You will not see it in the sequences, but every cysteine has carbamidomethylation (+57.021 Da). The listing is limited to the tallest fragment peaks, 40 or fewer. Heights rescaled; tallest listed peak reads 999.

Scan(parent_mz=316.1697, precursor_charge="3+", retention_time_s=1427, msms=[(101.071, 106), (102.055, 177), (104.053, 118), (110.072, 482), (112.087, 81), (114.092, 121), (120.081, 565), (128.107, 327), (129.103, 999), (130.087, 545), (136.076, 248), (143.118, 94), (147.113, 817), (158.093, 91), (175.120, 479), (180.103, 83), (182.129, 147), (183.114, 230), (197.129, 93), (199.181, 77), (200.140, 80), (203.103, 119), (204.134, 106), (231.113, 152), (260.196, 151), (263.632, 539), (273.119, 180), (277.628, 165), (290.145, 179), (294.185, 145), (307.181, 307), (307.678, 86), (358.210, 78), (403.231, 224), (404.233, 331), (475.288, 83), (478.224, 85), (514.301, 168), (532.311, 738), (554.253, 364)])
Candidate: MREHVFK
P(correct): 0.95
Monoisotopic mass: 945.4855 Da | Precursor error: +1.9 ppm | Matched intensity: 45% | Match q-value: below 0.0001 | Taxon: Bombyx mori | Order taken from the database: M1-H4
Ion assignments:
102.06: Imm-E
104.05: Imm-M
110.07: Imm-H
112.09: Imm-R-NH3
120.08: Imm-F
129.10: y1-H2O
130.09: y1-NH3
147.11: y1
197.13: y3++
277.63: b4++
294.19: y2
554.25: b4

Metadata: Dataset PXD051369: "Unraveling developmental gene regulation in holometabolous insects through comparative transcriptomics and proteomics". Taxonomy: Bombyx mori. Cleavage enzyme: trypsin. Fragment spectra were generated by HCD and measured on Orbitrap Exploris 480.